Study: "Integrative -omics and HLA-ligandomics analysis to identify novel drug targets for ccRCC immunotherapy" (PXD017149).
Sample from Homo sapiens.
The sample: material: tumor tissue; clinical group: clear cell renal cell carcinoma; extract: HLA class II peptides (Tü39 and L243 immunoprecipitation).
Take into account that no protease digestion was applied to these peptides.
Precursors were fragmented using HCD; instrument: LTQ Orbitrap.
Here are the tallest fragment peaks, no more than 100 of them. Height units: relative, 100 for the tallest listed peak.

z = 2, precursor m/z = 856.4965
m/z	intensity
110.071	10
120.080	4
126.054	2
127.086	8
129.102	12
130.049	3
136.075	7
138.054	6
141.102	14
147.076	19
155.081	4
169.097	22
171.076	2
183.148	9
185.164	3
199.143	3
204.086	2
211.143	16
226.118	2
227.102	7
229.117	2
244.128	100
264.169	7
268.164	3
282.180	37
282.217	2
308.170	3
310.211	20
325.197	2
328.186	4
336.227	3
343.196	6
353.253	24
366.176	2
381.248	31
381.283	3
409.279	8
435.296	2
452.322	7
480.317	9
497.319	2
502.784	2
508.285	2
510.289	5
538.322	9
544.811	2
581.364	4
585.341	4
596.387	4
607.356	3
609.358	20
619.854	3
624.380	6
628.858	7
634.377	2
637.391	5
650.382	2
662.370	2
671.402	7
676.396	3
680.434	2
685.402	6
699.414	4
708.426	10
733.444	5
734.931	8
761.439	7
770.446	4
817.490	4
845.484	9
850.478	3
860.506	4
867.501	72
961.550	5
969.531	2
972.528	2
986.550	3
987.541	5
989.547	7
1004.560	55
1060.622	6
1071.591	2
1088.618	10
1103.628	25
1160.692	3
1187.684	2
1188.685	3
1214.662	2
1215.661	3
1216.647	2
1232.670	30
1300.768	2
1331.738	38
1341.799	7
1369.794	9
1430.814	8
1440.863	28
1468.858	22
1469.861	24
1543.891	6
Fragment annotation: y1 +Q at 147.076, y2 +P at 244.128, y3 +V at 343.196, y6 +RSI at 699.414, y7 +A at 770.446, y8 +P at 867.501, y9 +H at 1004.560, y9++ at 502.784, y10 +V at 1103.628, y11 +E at 1232.670, y12 +V at 1331.738, y13 +V at 1430.814, y14 +L at 1543.891, b2 +AP at 169.097, b3 +L at 282.180, b4 +V at 381.248, b5 +V at 480.317, b6 +E at 609.358, b7 +V at 708.426, b8 +H at 845.484, b11++ +PAR at 585.341, b12++ +S at 628.858, b13 +I at 1369.794, b13++ at 685.402, b14 +V at 1468.858, b14++ at 734.931, y1-NH3 at 130.049, y2-H2O at 226.118, y2-NH3 at 227.102, y8-NH3 at 850.478, y9-H2O at 986.550, y9-NH3 at 987.541, y11-H2O at 1214.662, b3-H2O at 264.169, b12-H2O++ at 619.854, b13-H2O++ at 676.396, a2 at 141.102, a4 at 353.253, a5 at 452.322, a6 at 581.364, a7 at 680.434, a8 at 817.490, a13 at 1341.799, a14 at 1440.863, int PL-CO at 183.148, int VV at 199.143, int PL at 211.143, int VE at 229.117, int PLV at 310.211, int PAR at 325.197, int VVE at 328.186, int EVH at 366.176, int PLVV at 409.279, int PLVVE at 538.322, int PARSIV at 624.380, int PLVVEV at 637.391, H immonium at 110.071, b14 isotope at 1469.861
Likeliest peptide: APLVVEVHPARSIVPQ 0.99
Modifications: none | Calculated monoisotopic mass: 1710.9781 Da | Mass error: +0.2 ppm | Intensity explained: 83% | Cleavages seen: 14 of 15 | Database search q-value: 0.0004 | Protein match: Basement membrane-specific heparan sulfate proteoglycan core protein (HSPG2, P98160) | Organism: Homo sapiens | Residues whose order the peaks leave open: A1-P2